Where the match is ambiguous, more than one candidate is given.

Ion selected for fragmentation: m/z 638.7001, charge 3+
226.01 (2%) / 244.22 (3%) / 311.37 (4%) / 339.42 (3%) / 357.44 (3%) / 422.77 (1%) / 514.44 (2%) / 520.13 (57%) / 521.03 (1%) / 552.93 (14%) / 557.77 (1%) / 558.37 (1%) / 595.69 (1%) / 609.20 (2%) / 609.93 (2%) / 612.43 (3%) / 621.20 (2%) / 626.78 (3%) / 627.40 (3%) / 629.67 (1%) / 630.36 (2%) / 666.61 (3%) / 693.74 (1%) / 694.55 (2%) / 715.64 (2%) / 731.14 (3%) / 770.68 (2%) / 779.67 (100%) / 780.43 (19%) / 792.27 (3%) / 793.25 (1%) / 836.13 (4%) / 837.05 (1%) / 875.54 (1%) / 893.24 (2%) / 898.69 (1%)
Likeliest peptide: ENIPENIPQRPIRPLK - secure
Modifications: none
Chemical formula: C85H144N26O24
Backbone bonds with an ion: 4 of 15
Observed mass: 1913.078 Da
Order not shown by the fragments: E1-N2, I3-P4, N6-P11, I12-K16
Labelled peaks: y13++ or b13++ = 779.67, y13+++ or b13+++ = 520.13, y14++ = 836.13, y11++ = 666.61, y12++ = 731.14, b2 = 244.22, y5 = 626.78

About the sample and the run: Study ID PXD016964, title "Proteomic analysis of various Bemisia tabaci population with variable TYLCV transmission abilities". The material is from Bemisia tabaci. Experimental condition: material: whole adult insects; medium: cotton seedlings. The protease used was trypsin. Spectrometer: LTQ Orbitrap Velos. The fragment scans are low resolution (about ±0.5 m/z).